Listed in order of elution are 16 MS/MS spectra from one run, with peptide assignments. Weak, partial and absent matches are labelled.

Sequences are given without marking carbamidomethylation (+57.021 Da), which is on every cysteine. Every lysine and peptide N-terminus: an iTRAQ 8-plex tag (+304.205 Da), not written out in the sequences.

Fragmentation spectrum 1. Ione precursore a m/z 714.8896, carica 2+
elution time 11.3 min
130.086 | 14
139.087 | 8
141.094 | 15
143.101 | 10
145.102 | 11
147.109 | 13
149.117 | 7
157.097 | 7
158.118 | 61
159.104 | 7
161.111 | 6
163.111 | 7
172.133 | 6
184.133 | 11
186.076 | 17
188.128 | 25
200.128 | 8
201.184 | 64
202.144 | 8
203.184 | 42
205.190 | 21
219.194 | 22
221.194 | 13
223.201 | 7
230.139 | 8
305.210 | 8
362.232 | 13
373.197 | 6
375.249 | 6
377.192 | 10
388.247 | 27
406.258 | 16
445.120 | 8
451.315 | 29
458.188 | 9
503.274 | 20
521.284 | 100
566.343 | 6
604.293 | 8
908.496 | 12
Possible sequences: {"TDPSSADK": "very strong"}
Mods: only the fixed ones
From protein: GrpE protein homolog 1, mitochondrial (Grpel1, P97576)
Fragment annotation: 451.315 = y1 | 566.343 = y2 | 908.496 = y6 | 406.258 = b1 | 521.284 = b2 | 503.274 = b2-H2O | 458.188 = internal-PSSAD | 305.210 = whole tag

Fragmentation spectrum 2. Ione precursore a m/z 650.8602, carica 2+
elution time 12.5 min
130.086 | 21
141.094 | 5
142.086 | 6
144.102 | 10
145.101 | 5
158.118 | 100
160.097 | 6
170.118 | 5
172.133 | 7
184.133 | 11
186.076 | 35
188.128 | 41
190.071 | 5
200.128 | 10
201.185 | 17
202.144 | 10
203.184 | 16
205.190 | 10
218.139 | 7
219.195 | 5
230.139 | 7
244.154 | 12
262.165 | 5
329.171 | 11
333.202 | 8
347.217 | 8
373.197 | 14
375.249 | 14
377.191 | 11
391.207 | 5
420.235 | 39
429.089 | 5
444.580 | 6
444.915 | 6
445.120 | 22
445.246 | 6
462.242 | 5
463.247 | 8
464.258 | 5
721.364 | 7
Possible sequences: no reliable match

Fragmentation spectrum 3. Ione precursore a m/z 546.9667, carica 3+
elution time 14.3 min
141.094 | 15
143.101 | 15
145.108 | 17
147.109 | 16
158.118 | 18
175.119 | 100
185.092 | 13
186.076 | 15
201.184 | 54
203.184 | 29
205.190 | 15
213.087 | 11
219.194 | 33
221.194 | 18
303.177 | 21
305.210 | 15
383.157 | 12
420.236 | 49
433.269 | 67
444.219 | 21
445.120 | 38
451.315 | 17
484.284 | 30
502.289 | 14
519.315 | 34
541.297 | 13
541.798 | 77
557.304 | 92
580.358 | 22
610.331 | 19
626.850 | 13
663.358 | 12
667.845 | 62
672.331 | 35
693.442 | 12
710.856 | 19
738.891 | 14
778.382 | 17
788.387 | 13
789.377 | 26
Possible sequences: {"DKDDLGPDR": "very strong"}
Mods: only the fixed ones
From protein: GTPase activating protein and VPS9 domains 1 (Gapvd1, D4A022)
Fragment annotation: 175.119 = y1 | 444.219 = y4 | 557.304 = y5 | 672.331 = y6 | 610.331 = y8++ | 420.236 = b1 | 484.284 = b3++ | 541.798 = b4++ | 626.850 = b6++ | 541.297 = precursor-NH3+++ | 185.092 = internal-PD-CO | 213.087 = internal-PD | 663.358 = internal-KDD | 305.210 = whole tag

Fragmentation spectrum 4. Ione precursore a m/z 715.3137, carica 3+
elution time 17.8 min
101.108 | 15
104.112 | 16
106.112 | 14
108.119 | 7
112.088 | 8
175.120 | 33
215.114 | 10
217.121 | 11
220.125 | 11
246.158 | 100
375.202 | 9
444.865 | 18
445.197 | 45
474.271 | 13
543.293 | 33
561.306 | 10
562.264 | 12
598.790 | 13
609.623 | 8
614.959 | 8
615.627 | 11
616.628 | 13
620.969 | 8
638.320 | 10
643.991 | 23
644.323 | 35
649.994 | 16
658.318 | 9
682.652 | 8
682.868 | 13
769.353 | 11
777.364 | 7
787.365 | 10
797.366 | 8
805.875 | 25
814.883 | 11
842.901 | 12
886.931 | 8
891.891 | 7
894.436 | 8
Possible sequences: unassigned

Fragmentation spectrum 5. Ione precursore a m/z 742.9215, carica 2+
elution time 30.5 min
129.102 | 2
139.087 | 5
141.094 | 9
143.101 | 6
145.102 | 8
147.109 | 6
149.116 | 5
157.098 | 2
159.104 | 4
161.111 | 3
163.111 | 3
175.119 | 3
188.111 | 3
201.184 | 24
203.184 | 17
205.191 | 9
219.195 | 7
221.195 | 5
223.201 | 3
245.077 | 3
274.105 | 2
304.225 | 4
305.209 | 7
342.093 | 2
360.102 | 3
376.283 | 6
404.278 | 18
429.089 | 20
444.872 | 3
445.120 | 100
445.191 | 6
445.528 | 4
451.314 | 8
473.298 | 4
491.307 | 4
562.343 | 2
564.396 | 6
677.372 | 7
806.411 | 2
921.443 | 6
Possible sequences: {"VSADEDLK": "very strong"}
Mods: only the fixed ones
From protein: Sorting nexin (Snx6, F7FPM8)
Fragment annotation: 451.314 = y1 | 564.396 = y2 | 404.278 = b1 | 491.307 = b2 | 562.343 = b3 | 677.372 = b4 | 806.411 = b5 | 921.443 = b6 | 473.298 = b2-H2O | 376.283 = a1 | 305.209 = whole tag

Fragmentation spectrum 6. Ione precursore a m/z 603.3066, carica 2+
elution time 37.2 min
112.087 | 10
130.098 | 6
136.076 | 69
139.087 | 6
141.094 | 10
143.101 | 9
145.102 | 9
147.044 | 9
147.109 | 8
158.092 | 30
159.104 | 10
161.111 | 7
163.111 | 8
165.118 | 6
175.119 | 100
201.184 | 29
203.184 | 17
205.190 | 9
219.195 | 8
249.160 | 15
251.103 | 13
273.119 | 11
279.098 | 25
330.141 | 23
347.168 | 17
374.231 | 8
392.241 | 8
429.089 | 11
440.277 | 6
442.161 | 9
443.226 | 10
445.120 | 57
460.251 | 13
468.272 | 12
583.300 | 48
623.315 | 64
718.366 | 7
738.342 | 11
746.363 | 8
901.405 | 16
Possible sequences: {"YDYLGDR": "very strong"}
Mods: only the fixed ones
From protein: Pleckstrin homology domain containing A6 (Plekha6, A0A8I6AI30)
Fragment annotation: 175.119 = y1 | 347.168 = y3 | 460.251 = y4 | 623.315 = y5 | 738.342 = y6 | 468.272 = b1 | 583.300 = b2 | 746.363 = b3 | 158.092 = y1-NH3 | 273.119 = y2-NH3 | 330.141 = y3-NH3 | 443.226 = y4-NH3 | 440.277 = a1 | 718.366 = a3 | 251.103 = internal-DY-CO | 279.098 = internal-DY | 112.087 = immonium R-NH3 | 136.076 = immonium Y

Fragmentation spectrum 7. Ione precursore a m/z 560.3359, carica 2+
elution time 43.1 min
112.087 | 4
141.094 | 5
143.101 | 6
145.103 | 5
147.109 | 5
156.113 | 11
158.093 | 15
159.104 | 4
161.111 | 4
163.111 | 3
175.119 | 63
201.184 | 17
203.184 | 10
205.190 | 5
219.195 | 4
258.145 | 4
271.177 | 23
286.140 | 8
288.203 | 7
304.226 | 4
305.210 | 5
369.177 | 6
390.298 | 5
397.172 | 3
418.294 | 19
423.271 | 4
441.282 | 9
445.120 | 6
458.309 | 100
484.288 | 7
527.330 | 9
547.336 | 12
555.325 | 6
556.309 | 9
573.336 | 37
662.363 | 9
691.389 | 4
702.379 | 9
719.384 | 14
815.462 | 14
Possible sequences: {"EEVGLIR": "moderate"}
Fragment annotation: 175.119 = y1 | 288.203 = y2 | 458.309 = y4 | 662.363 = b3 | 719.384 = b4 | 158.093 = y1-NH3 | 271.177 = y2-NH3 | 441.282 = y4-NH3 | 691.389 = a4 | 286.140 = internal-EVG | 112.087 = immonium R-NH3 | 305.210 = whole tag

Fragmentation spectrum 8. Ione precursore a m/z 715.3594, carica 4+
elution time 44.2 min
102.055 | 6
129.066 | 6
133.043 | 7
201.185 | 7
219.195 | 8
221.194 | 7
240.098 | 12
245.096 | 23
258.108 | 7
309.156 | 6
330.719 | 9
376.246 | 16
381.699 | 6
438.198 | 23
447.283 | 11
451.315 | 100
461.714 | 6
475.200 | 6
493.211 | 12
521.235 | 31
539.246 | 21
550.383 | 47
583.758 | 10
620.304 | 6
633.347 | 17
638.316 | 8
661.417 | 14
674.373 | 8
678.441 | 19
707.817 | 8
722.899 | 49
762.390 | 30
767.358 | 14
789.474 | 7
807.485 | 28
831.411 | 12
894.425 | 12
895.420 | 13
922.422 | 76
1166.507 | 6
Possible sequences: {"AAGEECPM[Oxidation]FTPPGGETVEQVK": "very strong"}
Mods: oxidation on M8
From protein: Fructose-2,6-bisphosphatase TIGAR (Tigar, A0A0G2K8S8)
Fragment annotation: 451.315 = y1 | 550.383 = y2 | 678.441 = y3 | 807.485 = y4 | 674.373 = y10++ | 722.899 = y11++ | 376.246 = b1 | 447.283 = b2 | 633.347 = b4 | 762.390 = b5 | 922.422 = b6 | 1166.507 = b8 | 661.417 = y3-NH3 | 789.474 = y4-H2O | 894.425 = a6 | 129.066 = internal-AG | 240.098 = internal-EQ-H2O | 245.096 = internal-PM[Oxidation] | 258.108 = internal-EQ | 309.156 = internal-PPGG | 438.198 = internal-PPGGE | 493.211 = internal-PM[Oxidation]FT | 539.246 = internal-PPGGET | 102.055 = immonium E | 133.043 = immonium C(cam) | 895.420 = a6 13C

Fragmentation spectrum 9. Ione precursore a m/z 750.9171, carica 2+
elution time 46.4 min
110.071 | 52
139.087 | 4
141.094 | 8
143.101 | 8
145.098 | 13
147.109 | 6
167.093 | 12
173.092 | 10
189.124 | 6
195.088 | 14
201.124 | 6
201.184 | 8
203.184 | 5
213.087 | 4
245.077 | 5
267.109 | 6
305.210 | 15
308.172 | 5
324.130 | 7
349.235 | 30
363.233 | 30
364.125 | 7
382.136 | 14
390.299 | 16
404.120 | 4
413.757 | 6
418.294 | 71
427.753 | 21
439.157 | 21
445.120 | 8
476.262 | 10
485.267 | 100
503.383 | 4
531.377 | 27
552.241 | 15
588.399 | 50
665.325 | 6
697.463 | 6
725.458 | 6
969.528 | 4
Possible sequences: {"IIGHEDLETAV": "strong"}
Mods: only the fixed ones
From protein: Diacylglycerol kinase iota (Dgki, F1MAB7)
Fragment annotation: 189.124 = y2 | 418.294 = b1 | 531.377 = b2 | 588.399 = b3 | 725.458 = b4 | 427.753 = b5++ | 969.528 = b6 | 485.267 = b6++ | 476.262 = b6-H2O++ | 390.299 = a1 | 503.383 = a2 | 697.463 = a4 | 145.098 = internal-TA-CO | 167.093 = internal-GH-CO | 173.092 = internal-TA | 195.088 = internal-GH | 245.077 = internal-ED | 267.109 = internal-HE | 308.172 = internal-IGH | 324.130 = internal-GHE | 364.125 = internal-HED-H2O | 382.136 = internal-HED | 439.157 = internal-GHED | 110.071 = immonium H | 305.210 = whole tag

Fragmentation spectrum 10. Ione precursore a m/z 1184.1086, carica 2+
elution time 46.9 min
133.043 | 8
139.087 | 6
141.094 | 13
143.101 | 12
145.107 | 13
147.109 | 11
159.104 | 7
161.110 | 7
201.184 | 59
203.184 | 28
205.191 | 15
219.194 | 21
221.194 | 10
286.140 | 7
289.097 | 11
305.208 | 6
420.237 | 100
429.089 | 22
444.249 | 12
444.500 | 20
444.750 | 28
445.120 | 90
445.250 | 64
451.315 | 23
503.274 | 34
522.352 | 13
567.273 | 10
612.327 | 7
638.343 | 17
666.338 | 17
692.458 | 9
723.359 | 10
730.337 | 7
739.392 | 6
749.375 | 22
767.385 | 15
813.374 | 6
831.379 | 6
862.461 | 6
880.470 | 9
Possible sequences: {"DM[Oxidation]YTICQSAGLDGLAK": "strong"}
Mods: oxidation on M2
Fragment annotation: 451.315 = y1 | 522.352 = y2 | 692.458 = y4 | 420.237 = b1 | 567.273 = b2 | 730.337 = b3 | 831.379 = b4 | 503.274 = b2-CH4SO | 666.338 = b3-CH4SO | 767.385 = b4-CH4SO | 813.374 = b4-H2O | 880.470 = b5-CH4SO | 286.140 = internal-GLD | 133.043 = immonium C(cam) | 305.208 = whole tag

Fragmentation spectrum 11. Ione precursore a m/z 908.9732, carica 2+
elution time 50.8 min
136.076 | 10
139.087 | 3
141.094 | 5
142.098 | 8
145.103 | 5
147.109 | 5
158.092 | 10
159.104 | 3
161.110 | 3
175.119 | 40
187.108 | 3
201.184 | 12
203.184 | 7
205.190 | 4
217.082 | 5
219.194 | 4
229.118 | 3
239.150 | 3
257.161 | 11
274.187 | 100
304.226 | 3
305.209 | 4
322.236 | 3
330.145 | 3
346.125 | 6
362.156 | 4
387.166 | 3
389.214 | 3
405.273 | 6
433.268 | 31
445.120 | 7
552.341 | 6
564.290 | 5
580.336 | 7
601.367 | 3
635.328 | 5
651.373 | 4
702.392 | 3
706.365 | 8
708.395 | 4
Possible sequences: {"QFAGYSEEVLDVR": "very strong"}
Mods: only the fixed ones
From protein: Transducin beta-like protein 3 (Tbl3, Q5U2W5)
Fragment annotation: 175.119 = y1 | 274.187 = y2 | 389.214 = y3 | 601.367 = y5 | 433.268 = b1 | 580.336 = b2 | 651.373 = b3 | 708.395 = b4 | 158.092 = y1-NH3 | 257.161 = y2-NH3 | 405.273 = a1 | 552.341 = a2 | 217.082 = internal-SE | 229.118 = internal-EV | 346.125 = internal-SEE | 136.076 = immonium Y | 305.209 = whole tag

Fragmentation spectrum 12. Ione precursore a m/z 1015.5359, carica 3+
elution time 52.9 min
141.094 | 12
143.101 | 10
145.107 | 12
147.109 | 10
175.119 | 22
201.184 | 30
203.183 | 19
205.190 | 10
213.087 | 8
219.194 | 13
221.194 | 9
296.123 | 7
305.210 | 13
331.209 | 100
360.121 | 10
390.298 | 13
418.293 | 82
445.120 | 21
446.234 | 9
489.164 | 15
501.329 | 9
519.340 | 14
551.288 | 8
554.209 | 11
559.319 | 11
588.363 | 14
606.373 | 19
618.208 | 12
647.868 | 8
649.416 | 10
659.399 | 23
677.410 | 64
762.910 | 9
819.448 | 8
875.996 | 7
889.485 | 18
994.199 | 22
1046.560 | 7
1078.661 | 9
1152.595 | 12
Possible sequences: {"ITSAPDM[Oxidation]EEILTESESKLDGVR": "very strong"}
Mods: oxidation on M7
From protein: Translin-associated protein X (Tsnax, Q9JHB5)
Fragment annotation: 175.119 = y1 | 331.209 = y3 | 446.234 = y4 | 559.319 = y5 | 1078.661 = y7 | 647.868 = y9++ | 762.910 = y11++ | 819.448 = y12++ | 875.996 = y13++ | 418.293 = b1 | 519.340 = b2 | 606.373 = b3 | 677.410 = b4 | 889.485 = b6 | 501.329 = b2-H2O | 588.363 = b3-H2O | 659.399 = b4-H2O | 390.298 = a1 | 649.416 = a4 | 994.199 = precursor-CH4SO+++ | 213.087 = internal-PD | 360.121 = internal-PDM[Oxidation] | 489.164 = internal-PDM[Oxidation]E | 618.208 = internal-PDM[Oxidation]EE | 305.210 = whole tag

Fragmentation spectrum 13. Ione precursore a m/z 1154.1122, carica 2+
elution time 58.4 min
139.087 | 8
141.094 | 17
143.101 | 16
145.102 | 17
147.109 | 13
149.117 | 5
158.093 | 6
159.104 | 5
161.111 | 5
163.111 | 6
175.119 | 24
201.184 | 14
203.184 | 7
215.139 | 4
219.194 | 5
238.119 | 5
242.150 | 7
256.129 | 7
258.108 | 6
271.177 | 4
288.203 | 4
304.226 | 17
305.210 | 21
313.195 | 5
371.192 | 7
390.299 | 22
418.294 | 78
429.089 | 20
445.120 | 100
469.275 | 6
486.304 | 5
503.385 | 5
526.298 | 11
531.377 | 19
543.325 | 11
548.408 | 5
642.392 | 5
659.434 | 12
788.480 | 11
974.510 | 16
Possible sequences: {"ILQEIESTDTACVGPTLR": "very strong"}
Mods: only the fixed ones
From protein: Exocyst complex component 6 (Exoc6, O54923)
Fragment annotation: 175.119 = y1 | 288.203 = y2 | 486.304 = y4 | 543.325 = y5 | 642.392 = y6 | 974.510 = y9 | 418.294 = b1 | 531.377 = b2 | 659.434 = b3 | 788.480 = b4 | 158.093 = y1-NH3 | 271.177 = y2-NH3 | 469.275 = y4-NH3 | 526.298 = y5-NH3 | 390.299 = a1 | 503.385 = a2 | 215.139 = internal-TL | 238.119 = internal-GPT-H2O | 242.150 = internal-LQ | 256.129 = internal-GPT | 258.108 = internal-QE | 371.192 = internal-LQE | 305.210 = whole tag

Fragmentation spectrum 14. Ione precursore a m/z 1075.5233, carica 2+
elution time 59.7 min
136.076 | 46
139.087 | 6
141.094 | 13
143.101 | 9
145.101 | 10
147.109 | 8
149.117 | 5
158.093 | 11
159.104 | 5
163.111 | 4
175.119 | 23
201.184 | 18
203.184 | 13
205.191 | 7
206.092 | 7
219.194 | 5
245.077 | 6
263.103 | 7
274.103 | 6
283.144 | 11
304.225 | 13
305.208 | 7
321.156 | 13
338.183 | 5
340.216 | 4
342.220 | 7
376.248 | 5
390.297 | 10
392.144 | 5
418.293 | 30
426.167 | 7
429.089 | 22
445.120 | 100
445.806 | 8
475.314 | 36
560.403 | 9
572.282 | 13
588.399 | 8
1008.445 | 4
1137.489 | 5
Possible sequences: {"LGIYFDEYSGESFYR": "very strong"}
Mods: only the fixed ones
From protein: Probable arginine--tRNA ligase, mitochondrial (Rars2, B0BNA3)
Fragment annotation: 175.119 = y1 | 338.183 = y2 | 572.282 = y4 | 1008.445 = y8 | 1137.489 = y9 | 418.293 = b1 | 475.314 = b2 | 588.399 = b3 | 158.093 = y1-NH3 | 321.156 = y2-NH3 | 390.297 = a1 | 560.403 = a3 | 245.077 = internal-DE | 263.103 = internal-FD | 274.103 = internal-SGE | 392.144 = internal-FDE | 426.167 = internal-YFD | 136.076 = immonium Y | 305.208 = whole tag

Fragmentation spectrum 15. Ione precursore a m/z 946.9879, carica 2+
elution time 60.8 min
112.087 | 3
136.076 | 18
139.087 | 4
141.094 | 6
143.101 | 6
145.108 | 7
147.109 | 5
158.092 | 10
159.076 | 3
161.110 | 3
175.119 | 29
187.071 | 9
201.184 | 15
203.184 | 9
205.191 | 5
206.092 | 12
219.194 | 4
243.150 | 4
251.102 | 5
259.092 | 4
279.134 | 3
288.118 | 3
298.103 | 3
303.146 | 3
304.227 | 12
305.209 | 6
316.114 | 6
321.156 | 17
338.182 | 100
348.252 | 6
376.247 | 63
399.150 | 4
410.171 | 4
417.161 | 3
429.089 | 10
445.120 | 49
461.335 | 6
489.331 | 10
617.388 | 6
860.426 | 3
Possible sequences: {"AIQTGEELFFDYR": "very strong"}
Mods: only the fixed ones
Fragment annotation: 175.119 = y1 | 338.182 = y2 | 860.426 = y6 | 376.247 = b1 | 489.331 = b2 | 617.388 = b3 | 158.092 = y1-NH3 | 321.156 = y2-NH3 | 348.252 = a1 | 461.335 = a2 | 159.076 = internal-TG | 187.071 = internal-GE | 259.092 = internal-EE | 288.118 = internal-TGE | 298.103 = internal-GEE-H2O | 316.114 = internal-GEE | 410.171 = internal-FFD | 417.161 = internal-TGEE | 112.087 = immonium R-NH3 | 136.076 = immonium Y | 305.209 = whole tag

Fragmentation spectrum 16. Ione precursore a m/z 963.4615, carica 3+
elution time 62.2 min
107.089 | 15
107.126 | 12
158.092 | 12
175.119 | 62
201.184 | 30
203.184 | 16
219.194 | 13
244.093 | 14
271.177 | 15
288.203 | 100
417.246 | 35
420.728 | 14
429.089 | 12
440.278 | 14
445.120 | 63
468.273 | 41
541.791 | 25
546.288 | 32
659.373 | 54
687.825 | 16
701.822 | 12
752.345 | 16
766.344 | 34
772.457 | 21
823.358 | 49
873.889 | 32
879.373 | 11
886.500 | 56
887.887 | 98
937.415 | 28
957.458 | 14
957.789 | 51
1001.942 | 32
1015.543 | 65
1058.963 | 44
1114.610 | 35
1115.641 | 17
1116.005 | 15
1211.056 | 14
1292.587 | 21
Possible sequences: {"YSERLECCENEVENIIEEIR": "very strong"}
Mods: only the fixed ones
From protein: Negative regulator of ubiquitin-like proteins 1 (Nub1, A0ABK0LZ87)
Fragment annotation: 175.119 = y1 | 288.203 = y2 | 417.246 = y3 | 546.288 = y4 | 659.373 = y5 | 772.457 = y6 | 886.500 = y7 | 1015.543 = y8 | 1114.610 = y9 | 1211.056 = y19++ | 468.273 = b1 | 420.728 = b4++ | 541.791 = b6++ | 701.822 = b8++ | 766.344 = b9++ | 823.358 = b10++ | 887.887 = b11++ | 937.415 = b12++ | 1001.942 = b13++ | 1058.963 = b14++ | 158.092 = y1-NH3 | 271.177 = y2-NH3 | 879.373 = b11-NH3++ | 1292.587 = b18-NH3++ | 440.278 = a1 | 957.458 = precursor-H2O+++ | 957.789 = precursor-NH3+++ | 244.093 = internal-EN

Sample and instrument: The sample is from Rattus rattus. Proteins digested, iTRAQ 8-plex labelled, pooled, fractionated by liquid chromatography (fractions each run separately), analysed by LC-MS/MS on LTQ Orbitrap Velos. The sample: material: INS-1E insulinoma cells; strain: INS-1E. enzyme=trypsin. Mass spectrometer LTQ Orbitrap Velos, fragmentation HCD.